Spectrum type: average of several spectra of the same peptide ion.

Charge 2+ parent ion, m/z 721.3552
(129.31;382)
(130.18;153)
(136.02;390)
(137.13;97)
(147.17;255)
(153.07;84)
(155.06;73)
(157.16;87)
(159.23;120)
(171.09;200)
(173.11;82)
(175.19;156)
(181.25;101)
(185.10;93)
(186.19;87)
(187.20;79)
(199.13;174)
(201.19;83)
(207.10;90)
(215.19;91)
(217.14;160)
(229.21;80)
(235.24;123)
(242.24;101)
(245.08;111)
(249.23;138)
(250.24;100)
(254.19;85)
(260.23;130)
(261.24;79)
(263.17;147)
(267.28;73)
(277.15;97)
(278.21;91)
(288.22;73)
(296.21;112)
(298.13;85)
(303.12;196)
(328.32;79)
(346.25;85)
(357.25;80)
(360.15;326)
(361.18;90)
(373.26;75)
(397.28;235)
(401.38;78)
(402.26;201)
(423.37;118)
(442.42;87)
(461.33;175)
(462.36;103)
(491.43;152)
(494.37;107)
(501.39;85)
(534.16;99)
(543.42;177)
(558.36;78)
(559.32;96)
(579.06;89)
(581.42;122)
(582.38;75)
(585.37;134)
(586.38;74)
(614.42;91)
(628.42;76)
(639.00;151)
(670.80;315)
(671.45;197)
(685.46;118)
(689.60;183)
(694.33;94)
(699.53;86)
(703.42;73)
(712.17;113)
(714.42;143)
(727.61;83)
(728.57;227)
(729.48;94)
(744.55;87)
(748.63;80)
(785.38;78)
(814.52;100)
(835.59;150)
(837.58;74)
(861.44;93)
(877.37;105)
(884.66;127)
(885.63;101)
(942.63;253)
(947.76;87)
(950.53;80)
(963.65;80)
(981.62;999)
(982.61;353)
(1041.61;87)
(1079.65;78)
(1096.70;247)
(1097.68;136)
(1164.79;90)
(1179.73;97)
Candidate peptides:
1. TPM(+15.99)DPGVFSAYLK [99%]
Modifications: oxidation on M3
Annotation:
129.31	y1-H2O+
136.02	imm Y
147.17	y1+
171.09	a2+
181.25	b2-H2O+
199.13	b2+
242.24	y2-H2O+
260.23	y2+
328.32	b3-H2O+
346.25	b3+
423.37	y3+
461.33	b4+
491.43	y9++
494.37	y4+
558.36	b5+
581.42	y5+
670.80	y12++
714.42	b7+
728.57	y6+
729.48	y6+ isotope
861.44	b8+
884.66	y8+
963.65	y9-H2O+
981.62	y9+
982.61	y9+ isotope
1079.65	y10-NH3+
1096.70	y10+
1097.68	y10+ isotope

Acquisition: The sample originates from Zea mays. The fragmentation method was HCD. MS2 resolution: low (0.5 m/z tolerance).